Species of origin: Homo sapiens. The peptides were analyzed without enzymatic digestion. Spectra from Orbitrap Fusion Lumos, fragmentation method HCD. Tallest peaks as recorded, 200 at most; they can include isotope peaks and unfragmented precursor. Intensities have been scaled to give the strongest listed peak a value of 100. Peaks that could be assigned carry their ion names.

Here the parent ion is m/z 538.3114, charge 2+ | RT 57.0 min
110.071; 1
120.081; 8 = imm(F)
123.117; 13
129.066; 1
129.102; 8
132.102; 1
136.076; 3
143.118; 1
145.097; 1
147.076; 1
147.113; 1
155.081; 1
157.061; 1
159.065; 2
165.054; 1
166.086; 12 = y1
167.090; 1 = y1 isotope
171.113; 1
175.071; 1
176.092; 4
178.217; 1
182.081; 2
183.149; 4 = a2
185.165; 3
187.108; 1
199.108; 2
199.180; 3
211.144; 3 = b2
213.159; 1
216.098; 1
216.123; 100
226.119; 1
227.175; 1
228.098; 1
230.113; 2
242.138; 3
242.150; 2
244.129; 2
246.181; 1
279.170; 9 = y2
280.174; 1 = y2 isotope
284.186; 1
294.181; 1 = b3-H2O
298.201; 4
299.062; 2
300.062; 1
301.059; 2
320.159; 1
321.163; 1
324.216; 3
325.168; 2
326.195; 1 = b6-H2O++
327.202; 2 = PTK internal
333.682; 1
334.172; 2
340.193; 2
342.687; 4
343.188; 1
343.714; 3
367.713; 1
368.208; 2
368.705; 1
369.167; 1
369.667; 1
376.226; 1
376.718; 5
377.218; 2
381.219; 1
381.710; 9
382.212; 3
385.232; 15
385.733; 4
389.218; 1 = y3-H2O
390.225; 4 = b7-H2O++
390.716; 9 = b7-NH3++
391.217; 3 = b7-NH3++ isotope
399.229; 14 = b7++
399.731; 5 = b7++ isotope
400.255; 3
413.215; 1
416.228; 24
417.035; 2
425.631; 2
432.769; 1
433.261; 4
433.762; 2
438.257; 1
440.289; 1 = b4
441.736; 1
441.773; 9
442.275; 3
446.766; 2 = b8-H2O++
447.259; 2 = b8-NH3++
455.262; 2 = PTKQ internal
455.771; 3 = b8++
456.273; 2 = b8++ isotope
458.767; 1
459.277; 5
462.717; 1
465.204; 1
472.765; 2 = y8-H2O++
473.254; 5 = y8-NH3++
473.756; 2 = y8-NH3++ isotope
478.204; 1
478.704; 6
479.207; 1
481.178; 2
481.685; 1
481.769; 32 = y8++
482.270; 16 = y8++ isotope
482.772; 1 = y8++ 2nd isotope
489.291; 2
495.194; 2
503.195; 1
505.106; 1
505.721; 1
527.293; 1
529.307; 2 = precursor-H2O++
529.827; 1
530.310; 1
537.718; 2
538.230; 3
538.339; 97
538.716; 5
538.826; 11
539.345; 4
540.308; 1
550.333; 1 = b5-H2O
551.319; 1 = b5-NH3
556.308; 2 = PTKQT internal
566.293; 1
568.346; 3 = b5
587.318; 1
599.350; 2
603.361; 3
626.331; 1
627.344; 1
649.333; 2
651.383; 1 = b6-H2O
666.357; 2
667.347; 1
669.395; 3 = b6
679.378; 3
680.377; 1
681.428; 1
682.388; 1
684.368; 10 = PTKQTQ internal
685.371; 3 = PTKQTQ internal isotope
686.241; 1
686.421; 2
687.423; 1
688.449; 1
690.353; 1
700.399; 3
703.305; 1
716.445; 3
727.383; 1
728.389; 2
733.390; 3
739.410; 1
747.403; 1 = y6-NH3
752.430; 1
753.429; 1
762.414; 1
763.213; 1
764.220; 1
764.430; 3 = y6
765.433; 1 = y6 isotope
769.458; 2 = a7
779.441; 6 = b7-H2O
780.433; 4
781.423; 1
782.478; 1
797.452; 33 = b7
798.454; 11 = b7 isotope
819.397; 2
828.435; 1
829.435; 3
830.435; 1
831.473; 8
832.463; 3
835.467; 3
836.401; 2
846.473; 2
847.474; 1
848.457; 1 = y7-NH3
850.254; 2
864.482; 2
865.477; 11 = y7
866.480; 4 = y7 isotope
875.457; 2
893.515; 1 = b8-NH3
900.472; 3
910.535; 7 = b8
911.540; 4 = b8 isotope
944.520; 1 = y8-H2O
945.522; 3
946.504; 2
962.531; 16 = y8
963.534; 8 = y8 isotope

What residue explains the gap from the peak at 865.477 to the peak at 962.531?
The distance between the peaks is 97.054, which fits the residue mass of proline (P), 97.053.

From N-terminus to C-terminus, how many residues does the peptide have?
Residues: 9.

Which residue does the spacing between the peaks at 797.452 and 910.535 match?
The observed gap, 113.083, agrees with the residue mass of leucine or isoleucine (L/I), 113.084.

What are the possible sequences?
IPTKQTQIF [0.99]

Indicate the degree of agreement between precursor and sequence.
The theoretical value, m/z 538.3109, yields a relative error of +0.8 ppm.

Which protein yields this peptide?
Heat shock 70 kDa protein 1-like (HSPA1L, P34931), residues 422 to 430; the same sequence is also encoded elsewhere (other genes: 1).

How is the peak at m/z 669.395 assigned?
The signal at m/z 669.395 corresponds to b6, namely the first 6 residues (IPTKQT), charge 1+.

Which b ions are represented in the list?
b2, b4, b5, b6, b7 and b8.